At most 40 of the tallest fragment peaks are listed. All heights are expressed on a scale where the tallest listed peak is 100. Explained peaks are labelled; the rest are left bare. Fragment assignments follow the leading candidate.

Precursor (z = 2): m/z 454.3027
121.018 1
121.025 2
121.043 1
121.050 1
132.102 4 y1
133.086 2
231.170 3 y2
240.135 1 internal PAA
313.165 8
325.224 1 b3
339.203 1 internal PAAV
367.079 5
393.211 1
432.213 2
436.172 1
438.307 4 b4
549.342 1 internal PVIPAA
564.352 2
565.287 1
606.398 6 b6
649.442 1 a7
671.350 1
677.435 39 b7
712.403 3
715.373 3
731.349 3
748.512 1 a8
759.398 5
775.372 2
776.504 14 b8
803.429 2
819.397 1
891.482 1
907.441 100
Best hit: KPVIPAAVL (firm)
Mods: none; Explained intensity: 34%; Cleavages seen: 5 of 8; Protein: Protein C-ets-2 (ETS2, P15036); Location: 346-354; Precursor neutral mass: 906.591 Da; Order not shown by the fragments: K1-V3, P5-A6

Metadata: The sample under study is from Homo sapiens. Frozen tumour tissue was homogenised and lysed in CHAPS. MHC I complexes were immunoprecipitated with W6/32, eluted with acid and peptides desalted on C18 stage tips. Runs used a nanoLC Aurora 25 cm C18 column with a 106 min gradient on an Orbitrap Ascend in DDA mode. Digestion: none; peptides measured without protease treatment. Measurements were performed with Orbitrap Ascend as the instrument.